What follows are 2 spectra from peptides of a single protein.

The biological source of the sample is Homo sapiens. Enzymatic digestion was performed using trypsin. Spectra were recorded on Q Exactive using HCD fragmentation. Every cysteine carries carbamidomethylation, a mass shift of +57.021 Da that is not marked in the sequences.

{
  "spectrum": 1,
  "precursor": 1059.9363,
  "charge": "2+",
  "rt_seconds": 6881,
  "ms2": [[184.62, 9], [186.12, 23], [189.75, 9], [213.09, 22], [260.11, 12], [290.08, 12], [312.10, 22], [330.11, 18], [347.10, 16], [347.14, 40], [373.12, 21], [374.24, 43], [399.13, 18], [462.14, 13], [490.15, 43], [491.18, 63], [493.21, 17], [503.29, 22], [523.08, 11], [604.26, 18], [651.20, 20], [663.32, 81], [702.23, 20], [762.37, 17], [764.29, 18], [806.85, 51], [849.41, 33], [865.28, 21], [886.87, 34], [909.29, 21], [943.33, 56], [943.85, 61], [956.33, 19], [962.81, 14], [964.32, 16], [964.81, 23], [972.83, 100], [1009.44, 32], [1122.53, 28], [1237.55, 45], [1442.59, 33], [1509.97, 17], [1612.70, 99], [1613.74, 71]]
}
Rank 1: CSVCPDYDLCSVCEGKGL
Estimated probability: 0.99
Explained peaks: 1612.70 = y14, 663.32 = y6, 491.18 = int. PDYD, 806.85 = y14^2+, 1237.55 = y11, 374.24 = y4, 347.14 = b3, 886.87 = y15^2+, 849.41 = y8, 1009.44 = y9, 1122.53 = y10, 503.29 = y5, 373.12 = int. CPD, 604.26 = int. PDYDL, 764.29 = int. PDYDLC, 762.37 = y7, 347.10 = int. CEG

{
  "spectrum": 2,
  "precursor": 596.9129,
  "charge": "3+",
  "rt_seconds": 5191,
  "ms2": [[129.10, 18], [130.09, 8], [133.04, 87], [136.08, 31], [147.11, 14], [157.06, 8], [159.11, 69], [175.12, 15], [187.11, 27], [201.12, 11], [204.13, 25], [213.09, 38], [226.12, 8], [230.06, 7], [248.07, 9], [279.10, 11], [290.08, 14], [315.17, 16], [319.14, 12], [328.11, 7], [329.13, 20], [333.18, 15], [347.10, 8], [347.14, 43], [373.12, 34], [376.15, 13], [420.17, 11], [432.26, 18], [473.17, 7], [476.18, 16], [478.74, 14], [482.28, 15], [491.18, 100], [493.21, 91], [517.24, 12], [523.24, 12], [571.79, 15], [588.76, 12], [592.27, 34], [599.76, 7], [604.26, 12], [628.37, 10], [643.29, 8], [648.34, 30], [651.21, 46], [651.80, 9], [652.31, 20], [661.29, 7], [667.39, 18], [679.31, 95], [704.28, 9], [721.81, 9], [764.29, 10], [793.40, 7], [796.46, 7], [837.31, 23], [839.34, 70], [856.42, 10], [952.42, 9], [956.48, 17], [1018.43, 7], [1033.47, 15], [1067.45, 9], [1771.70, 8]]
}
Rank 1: SVCPDYDLCSVCEGK
Estimated probability: 0.99
Explained peaks: 491.18 = int. PDYD, 679.31 = y6, 493.21 = y4, 133.04 = imm C(cam), 839.34 = y7, 159.11 = a2, 347.14 = b3, 213.09 = int. PD, 373.12 = int. CPD, 592.27 = y5, 136.08 = imm Y, 187.11 = b2, 204.13 = y2, 837.31 = b7, 329.13 = b3-H2O, 129.10 = y1-H2O, 315.17 = y3-H2O, 476.18 = y4-NH3, 333.18 = y3, 147.11 = y1, 290.08 = int. CE, 376.15 = int. PDY, 319.14 = a3, 604.26 = int. PDYDL, 279.10 = int. DY, 420.17 = y7^2+, 764.29 = int. PDYDLC, 1067.45 = y9, 952.42 = y8, 248.07 = int. CS, 704.28 = b6-H2O, 721.81 = y12^2+, 347.10 = int. CEG, 130.09 = y1-NH3, 230.06 = int. CS-H2O, 661.29 = y6-H2O

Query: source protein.
Sequestosome-1 (SQSTM1, Q13501).

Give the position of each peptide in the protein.
CSVCPDYDLCSVCEGKGL (142-159), SVCPDYDLCSVCEGK (143-157).

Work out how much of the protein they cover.
Sequence coverage is 4% (18 of 440 residues).